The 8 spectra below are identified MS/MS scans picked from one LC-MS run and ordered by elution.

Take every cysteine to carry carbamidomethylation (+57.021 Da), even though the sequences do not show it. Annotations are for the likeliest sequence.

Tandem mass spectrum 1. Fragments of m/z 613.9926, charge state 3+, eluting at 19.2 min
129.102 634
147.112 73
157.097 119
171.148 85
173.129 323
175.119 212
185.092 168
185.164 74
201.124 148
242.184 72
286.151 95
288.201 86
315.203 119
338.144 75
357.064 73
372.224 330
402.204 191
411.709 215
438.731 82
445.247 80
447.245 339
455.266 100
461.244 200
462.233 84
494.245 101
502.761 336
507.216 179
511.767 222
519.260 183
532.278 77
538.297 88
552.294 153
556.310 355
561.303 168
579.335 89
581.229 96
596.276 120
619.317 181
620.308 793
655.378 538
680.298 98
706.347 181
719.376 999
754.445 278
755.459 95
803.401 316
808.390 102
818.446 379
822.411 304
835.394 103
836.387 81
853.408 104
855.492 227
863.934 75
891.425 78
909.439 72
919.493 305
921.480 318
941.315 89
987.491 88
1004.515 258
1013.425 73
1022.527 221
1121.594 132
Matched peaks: 147.112 is y1, 315.203 is y3, 372.224 is y4, 519.260 is y5, 620.308 is y6, 719.376 is y7, 818.446 is y8, 919.493 is y9, 242.184 is b2, 822.411 is b8, 411.709 is b8++, 921.480 is b9, 461.244 is b9++, 1022.527 is b10, 511.767 is b10++, 1121.594 is b11, 561.303 is b11++, 129.102 is y1-H2O, 201.124 is y2-NH3, 556.310 is y6-CH4SO, 655.378 is y7-CH4SO, 754.445 is y8-CH4SO, 855.492 is y9-CH4SO, 619.317 is b6-NH3, 1004.515 is b10-H2O, 502.761 is b10-H2O++, 552.294 is b11-H2O++, 803.401 is b16-NH3++, 338.144 is EAH internal
ID: IKEAHGGEVTVVTM[+15.9949]GPAK
Estimated confidence: 99%
PTMs: oxidation on M14; Theoretical neutral mass: 1838.9560 Da; Error: -0.0 ppm; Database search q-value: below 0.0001; Neutral mass: 1838.956 Da

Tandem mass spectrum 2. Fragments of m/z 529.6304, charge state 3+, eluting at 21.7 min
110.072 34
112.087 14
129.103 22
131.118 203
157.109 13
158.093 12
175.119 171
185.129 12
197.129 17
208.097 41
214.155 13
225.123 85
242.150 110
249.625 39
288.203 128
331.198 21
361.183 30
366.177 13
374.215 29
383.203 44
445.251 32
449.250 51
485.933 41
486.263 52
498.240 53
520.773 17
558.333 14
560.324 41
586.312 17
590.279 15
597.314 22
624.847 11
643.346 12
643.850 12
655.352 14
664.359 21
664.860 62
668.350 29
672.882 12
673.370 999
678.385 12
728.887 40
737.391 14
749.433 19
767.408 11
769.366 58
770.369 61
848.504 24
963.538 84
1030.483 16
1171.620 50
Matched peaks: 175.119 is y1, 361.183 is y3, 498.240 is y4, 249.625 is y4++, 597.314 is y5, 668.350 is y6, 963.538 is y9, 560.324 is y10++, 624.847 is y11++, 673.370 is y12++, 449.250 is y12+++, 242.150 is b2, 157.109 is y1-H2O, 158.093 is y1-NH3, 664.359 is y12-H2O++, 664.860 is y12-NH3++, 728.887 is y13-NH3++, 225.123 is b2-NH3, 214.155 is a2, 197.129 is PV internal, 383.203 is PER internal, 110.072 is immonium H, 112.087 is immonium R-NH3
ID: LQPERPVVAVHADR
Estimated confidence: 99%
PTMs: none; Theoretical neutral mass: 1585.8689 Da; Error: +0.3 ppm; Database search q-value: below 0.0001; Neutral mass: 1585.869 Da
Looks chimeric with: RVAVCGGSGGELAGAAR/3 at m/z 529.94, with 374.215 is y4, 445.251 is y5, 558.333 is y6, 586.312 is b5

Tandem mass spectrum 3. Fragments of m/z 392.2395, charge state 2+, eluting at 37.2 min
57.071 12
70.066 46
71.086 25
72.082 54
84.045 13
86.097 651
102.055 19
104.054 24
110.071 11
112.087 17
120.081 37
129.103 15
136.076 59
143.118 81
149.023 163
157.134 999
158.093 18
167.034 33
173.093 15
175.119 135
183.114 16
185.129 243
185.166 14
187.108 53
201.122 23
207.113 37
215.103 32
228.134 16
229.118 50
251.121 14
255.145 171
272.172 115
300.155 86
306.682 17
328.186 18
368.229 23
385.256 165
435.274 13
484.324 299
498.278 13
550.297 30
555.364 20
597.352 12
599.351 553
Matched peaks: 175.119 is y1, 272.172 is y2, 385.256 is y3, 484.324 is y4, 599.351 is y5, 185.129 is b2, 300.155 is b3, 158.093 is y1-NH3, 255.145 is y2-NH3, 368.229 is y3-NH3, 157.134 is a2, 187.108 is DV-CO internal, 201.122 is LD-CO internal, 215.103 is DV internal, 229.118 is LD internal, 328.186 is LDV internal, 70.066 is immonium P, 72.082 is immonium V, 86.097 is immonium L/I, 112.087 is immonium R-NH3
ID: ALDVLPR
Estimated confidence: 99%
PTMs: none; Theoretical neutral mass: 782.4650 Da; Error: -0.8 ppm; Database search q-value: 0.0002; Neutral mass: 782.464 Da

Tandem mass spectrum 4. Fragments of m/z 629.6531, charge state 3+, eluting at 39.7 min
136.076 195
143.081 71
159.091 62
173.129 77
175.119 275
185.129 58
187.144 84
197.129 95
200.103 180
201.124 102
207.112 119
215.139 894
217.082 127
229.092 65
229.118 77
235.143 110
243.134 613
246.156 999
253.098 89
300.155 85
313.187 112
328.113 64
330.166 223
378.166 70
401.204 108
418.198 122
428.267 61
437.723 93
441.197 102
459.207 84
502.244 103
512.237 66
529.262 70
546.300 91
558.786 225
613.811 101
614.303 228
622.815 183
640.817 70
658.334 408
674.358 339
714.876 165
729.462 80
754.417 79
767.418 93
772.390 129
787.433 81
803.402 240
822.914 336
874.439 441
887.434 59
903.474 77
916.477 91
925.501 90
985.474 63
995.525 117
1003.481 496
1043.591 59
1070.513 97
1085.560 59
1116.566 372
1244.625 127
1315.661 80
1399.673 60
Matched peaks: 175.119 is y1, 246.156 is y2, 546.300 is y5, 674.358 is y7, 803.402 is y8, 874.439 is y9, 437.723 is y9++, 1003.481 is y10, 502.244 is y10++, 1116.566 is y11, 558.786 is y11++, 1244.625 is y12, 622.815 is y12++, 1315.661 is y13, 658.334 is y13++, 714.876 is y14++, 772.390 is y15++, 822.914 is y16++, 887.434 is y17++, 243.134 is b2, 459.207 is b4, 985.474 is y10-H2O, 613.811 is y12-H2O++, 614.303 is y12-NH3++, 441.197 is b4-H2O, 215.139 is a2, 185.129 is LA internal, 200.103 is AQ internal, 201.124 is DL-CO internal, 217.082 is TD internal, 229.118 is DL internal, 300.155 is DLA internal, 313.187 is LAQ internal, 330.166 is TDL internal, 401.204 is TDLA internal
ID: LETDLAQLEAEGAKGDAR
Estimated confidence: 99%
PTMs: none; Theoretical neutral mass: 1885.9381 Da; Error: -0.4 ppm; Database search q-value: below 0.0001; Neutral mass: 1885.937 Da

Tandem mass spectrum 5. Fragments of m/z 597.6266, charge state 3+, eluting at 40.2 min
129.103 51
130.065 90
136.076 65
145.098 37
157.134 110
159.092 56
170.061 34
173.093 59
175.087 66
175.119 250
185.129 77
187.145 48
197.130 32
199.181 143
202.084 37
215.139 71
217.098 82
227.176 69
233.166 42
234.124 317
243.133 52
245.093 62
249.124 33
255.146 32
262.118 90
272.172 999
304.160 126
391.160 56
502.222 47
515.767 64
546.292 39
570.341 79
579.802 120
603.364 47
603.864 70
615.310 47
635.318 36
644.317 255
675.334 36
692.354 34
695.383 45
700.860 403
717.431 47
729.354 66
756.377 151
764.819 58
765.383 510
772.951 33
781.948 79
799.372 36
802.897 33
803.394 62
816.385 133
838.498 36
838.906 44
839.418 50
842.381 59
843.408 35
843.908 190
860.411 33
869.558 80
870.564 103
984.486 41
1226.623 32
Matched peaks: 175.119 is y1, 304.160 is y2, 546.292 is y4, 675.334 is y5, 803.394 is y6, 515.767 is y8++, 579.802 is y9++, 644.317 is y10++, 700.860 is y11++, 765.383 is y12++, 838.906 is y13++, 262.118 is b2, 391.160 is b3, 635.318 is y10-H2O++, 692.354 is y11-NH3++, 756.377 is y12-H2O++, 245.093 is b2-NH3, 234.124 is a2, 215.139 is EI-CO internal, 243.133 is EI internal
ID: NFEIEQARQELEER
Estimated confidence: 99%
PTMs: none; Theoretical neutral mass: 1789.8595 Da; Error: -0.8 ppm; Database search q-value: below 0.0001; Neutral mass: 1789.858 Da

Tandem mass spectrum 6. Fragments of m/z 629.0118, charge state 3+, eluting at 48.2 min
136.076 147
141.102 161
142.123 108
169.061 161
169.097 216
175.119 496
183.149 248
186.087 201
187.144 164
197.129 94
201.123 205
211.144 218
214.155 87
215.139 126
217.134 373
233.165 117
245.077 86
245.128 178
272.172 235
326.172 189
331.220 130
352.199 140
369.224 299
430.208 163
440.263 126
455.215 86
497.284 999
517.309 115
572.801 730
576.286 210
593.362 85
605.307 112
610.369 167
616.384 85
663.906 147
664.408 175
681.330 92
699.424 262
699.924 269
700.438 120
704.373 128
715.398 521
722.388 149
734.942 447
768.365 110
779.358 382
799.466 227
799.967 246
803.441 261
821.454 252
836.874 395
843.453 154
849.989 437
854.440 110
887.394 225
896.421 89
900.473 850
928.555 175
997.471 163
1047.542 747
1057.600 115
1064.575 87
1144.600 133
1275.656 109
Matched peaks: 175.119 is y1, 272.172 is y2, 369.224 is y3, 440.263 is y4, 497.284 is y5, 610.369 is y6, 854.440 is y8, 1064.575 is y10, 722.388 is b7, 821.454 is b8, 1275.656 is b12, 352.199 is y3-NH3, 1047.542 is y10-NH3, 605.307 is b6-H2O, 704.373 is b7-H2O, 803.441 is b8-H2O, 201.123 is a2, 326.172 is PLD internal, 455.215 is PLDE internal
ID: EVASVHVVPLDELGAPPR
Estimated confidence: 99%
PTMs: none; Theoretical neutral mass: 1884.0105 Da; Error: +1.6 ppm; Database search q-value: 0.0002; Neutral mass: 1884.014 Da

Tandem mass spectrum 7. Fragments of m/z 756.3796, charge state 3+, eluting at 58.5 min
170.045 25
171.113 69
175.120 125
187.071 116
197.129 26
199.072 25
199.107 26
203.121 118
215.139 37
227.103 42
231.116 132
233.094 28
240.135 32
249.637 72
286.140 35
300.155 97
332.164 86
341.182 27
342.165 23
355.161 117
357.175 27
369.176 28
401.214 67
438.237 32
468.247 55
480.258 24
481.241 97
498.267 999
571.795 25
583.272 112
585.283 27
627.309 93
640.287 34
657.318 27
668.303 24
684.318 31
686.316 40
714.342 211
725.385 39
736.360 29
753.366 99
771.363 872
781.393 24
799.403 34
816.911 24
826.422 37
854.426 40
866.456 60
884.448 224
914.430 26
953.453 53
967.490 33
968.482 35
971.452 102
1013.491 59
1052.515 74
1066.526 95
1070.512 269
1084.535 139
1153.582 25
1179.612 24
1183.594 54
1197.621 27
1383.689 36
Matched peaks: 175.120 is y1, 401.214 is y3, 498.267 is y4, 249.637 is y4++, 627.309 is y5, 714.342 is y6, 771.363 is y7, 884.448 is y8, 1013.491 is y9, 1070.512 is y10, 1183.594 is y11, 968.482 is y18++, 231.116 is b2, 332.164 is b3, 686.316 is b6, 799.403 is b7, 914.430 is b8, 971.452 is b9, 1084.535 is b10, 1197.621 is b11, 1383.689 is b13, 480.258 is y4-H2O, 481.241 is y4-NH3, 668.303 is b6-H2O, 781.393 is b7-H2O, 1066.526 is b10-H2O, 1179.612 is b11-H2O, 203.121 is a2, 171.113 is GL internal, 187.071 is GE internal, 199.107 is TP internal, 227.103 is PE internal, 233.094 is MT internal, 286.140 is LDG internal, 300.155 is LGE internal, 355.161 is PEQ internal, 357.175 is QLD internal, 468.247 is PEQL internal, 583.272 is PEQLD internal
ID: VMTPEQLDGLLGELGSEPPER
Estimated confidence: 99%
PTMs: none; Theoretical neutral mass: 2266.1151 Da; Error: +0.8 ppm; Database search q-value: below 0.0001; Neutral mass: 2266.117 Da

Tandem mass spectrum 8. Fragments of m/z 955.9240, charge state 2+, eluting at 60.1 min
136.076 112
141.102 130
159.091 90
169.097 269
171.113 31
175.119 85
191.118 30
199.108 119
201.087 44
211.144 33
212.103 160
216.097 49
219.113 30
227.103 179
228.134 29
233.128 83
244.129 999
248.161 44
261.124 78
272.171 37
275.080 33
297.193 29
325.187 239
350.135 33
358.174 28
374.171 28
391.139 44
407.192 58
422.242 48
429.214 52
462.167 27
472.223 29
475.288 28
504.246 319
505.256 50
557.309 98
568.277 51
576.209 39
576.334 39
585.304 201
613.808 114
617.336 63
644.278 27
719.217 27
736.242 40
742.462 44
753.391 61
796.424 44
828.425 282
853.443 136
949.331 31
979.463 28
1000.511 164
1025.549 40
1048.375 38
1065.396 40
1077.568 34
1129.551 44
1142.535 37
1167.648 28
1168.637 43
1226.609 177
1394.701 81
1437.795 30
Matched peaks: 244.129 is y3, 407.192 is y4, 504.246 is y5, 617.336 is y6, 828.425 is y8, 462.167 is b4, 576.209 is b5, 736.242 is b6, 719.217 is b6-NH3, 325.187 is PNL internal, 358.174 is PYP internal, 422.242 is PNLP internal, 429.214 is PYPA internal, 585.304 is PNLPY internal, 136.076 is immonium Y
ID: DMNTNCFTVPNLPYPAG
Estimated confidence: 99%
PTMs: only the fixed ones; Theoretical neutral mass: 1909.8339 Da; Error: -0.2 ppm; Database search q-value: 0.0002; Neutral mass: 1909.833 Da

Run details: Sample: Frankia alni ACN14a. Experimental condition: strain: ACN14a. The digestion used trypsin. The experiment used Q Exactive as its mass spectrometer.